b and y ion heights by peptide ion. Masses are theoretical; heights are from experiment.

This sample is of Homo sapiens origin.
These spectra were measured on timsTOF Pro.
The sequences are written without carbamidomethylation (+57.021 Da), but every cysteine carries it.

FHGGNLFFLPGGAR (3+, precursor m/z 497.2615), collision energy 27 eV
<peaks>
285.1346 = 88% b2
360.1990 = 31% y4
457.2518 = 57% y5
513.2205 = 80% b5
570.3358 = 54% y6
626.3045 = 100% b6
717.4042 = 65% y7
773.3729 = 41% b7
864.4727 = 41% y8
920.4413 = 41% b8
</peaks>

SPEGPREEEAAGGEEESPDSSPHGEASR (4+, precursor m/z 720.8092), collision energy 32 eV
<peaks>
464.2176 = 40% y9(2+)
506.2225 = 33% b9(2+)
519.2521 = 37% y5
541.7411 = 71% b10(2+)
570.2574 = 37% y11(2+)
577.2596 = 100% b11(2+)
613.7734 = 44% y12(2+)
634.2811 = 37% b13(2+)
678.2947 = 41% y13(2+)
698.8024 = 45% b14(2+)
742.8160 = 47% y14(2+)
753.3526 = 30% b7
753.3638 = 25% y7
763.3237 = 18% b15(2+)
835.8481 = 43% y16(2+)
864.3588 = 38% y17(2+)
882.3952 = 15% b8
899.8774 = 29% y18(2+)
1042.4548 = 29% y10
1082.4749 = 53% b10
1139.5076 = 39% y11
1153.5120 = 18% b11
1654.6827 = 32% b16
</peaks>

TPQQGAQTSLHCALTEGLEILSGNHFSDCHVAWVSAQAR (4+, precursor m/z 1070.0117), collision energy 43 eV
<peaks>
327.1663 = 76% b3
532.2838 = 40% y5
631.3522 = 43% y6
642.8170 = 49% y11(2+)
655.3013 = 73% b12(2+)
700.3304 = 66% y12(2+)
711.3420 = 37% b7
747.3619 = 48% b14(2+)
817.3806 = 28% y14(2+)
817.4315 = 45% y7
862.4070 = 45% b16(2+)
885.9101 = 63% y15(2+)
888.4686 = 100% y8
947.4598 = 40% b18(2+)
971.4423 = 64% y17(2+)
1068.5232 = 75% b20(2+)
1071.5004 = 94% y19(2+)
1192.5636 = 34% y21(2+)
1392.6615 = 42% y25(2+)
1484.7222 = 40% y27(2+)
</peaks>

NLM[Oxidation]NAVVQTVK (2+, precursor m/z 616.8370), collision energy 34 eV
<peaks>
228.1343 = 88% b2
246.1812 = 84% y2
475.2875 = 72% y4
560.2497 = 100% b5
574.3559 = 85% y5
673.4243 = 19% y6
744.4614 = 73% y7
858.5043 = 62% y8
1005.5397 = 43% y9
</peaks>

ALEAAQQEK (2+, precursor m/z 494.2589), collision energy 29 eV
<peaks>
532.2726 = 42% y4
603.3097 = 69% y5
674.3468 = 79% y6
712.3624 = 55% b7
803.3894 = 100% y7
</peaks>

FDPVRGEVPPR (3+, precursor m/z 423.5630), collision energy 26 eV
<peaks>
299.1714 = 22% y5(2+)
369.2245 = 13% y3
405.7327 = 44% y7(2+)
455.2669 = 26% y8(2+)
468.2929 = 20% y4
499.2587 = 38% b9(2+)
503.7932 = 100% y9(2+)
561.3067 = 32% y10(2+)
654.3569 = 38% y6
909.5265 = 41% y8
</peaks>

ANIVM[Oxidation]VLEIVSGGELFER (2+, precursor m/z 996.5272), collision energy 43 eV
<peaks>
299.1714 = 57% b3
398.2398 = 45% b4
545.2752 = 100% b5
564.3140 = 53% y4
644.3436 = 43% b6
750.3781 = 61% y6
757.4277 = 38% b7
807.3995 = 39% y7
886.4703 = 64% b8
894.4316 = 42% y8
993.5000 = 58% y9
999.5543 = 62% b9
1098.6228 = 29% b10
1106.5841 = 39% y10
1185.6548 = 64% b11
1235.6266 = 31% y11
1348.7107 = 26% y12
1594.8146 = 36% y14
</peaks>

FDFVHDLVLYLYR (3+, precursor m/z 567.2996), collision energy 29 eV
<peaks>
263.1026 = 13% b2
307.6685 = 12% y4(2+)
338.1823 = 8% y2
364.2105 = 20% y5(2+)
381.1663 = 43% b6(2+)
410.1711 = 10% b3
437.7083 = 24% b7(2+)
451.2664 = 18% y3
487.2425 = 15% b8(2+)
509.2395 = 6% b4
596.3297 = 18% y9(2+)
614.3297 = 100% y4
645.8639 = 11% y10(2+)
646.2984 = 18% b5
719.3981 = 23% y11(2+)
727.4138 = 90% y5
761.3253 = 36% b6
776.9116 = 25% y12(2+)
826.4822 = 23% y6
874.4094 = 31% b7
939.5662 = 25% y7
973.4778 = 27% b8
1054.5931 = 21% y8
1086.5619 = 11% b9
1191.6521 = 26% y9
1249.6252 = 3% b10
</peaks>

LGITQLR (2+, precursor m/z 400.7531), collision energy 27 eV
<peaks>
288.2030 = 18% y2
416.2616 = 11% y3
517.3093 = 30% y4
630.3933 = 27% y5
687.4148 = 100% y6
</peaks>

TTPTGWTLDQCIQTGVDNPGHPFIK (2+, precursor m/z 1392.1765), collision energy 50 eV
<peaks>
504.3181 = 100% y4
795.4512 = 40% y7
909.4941 = 75% y8
973.4625 = 67% b9
1180.6110 = 51% y11
1281.6586 = 39% y12
1409.7172 = 64% y13
</peaks>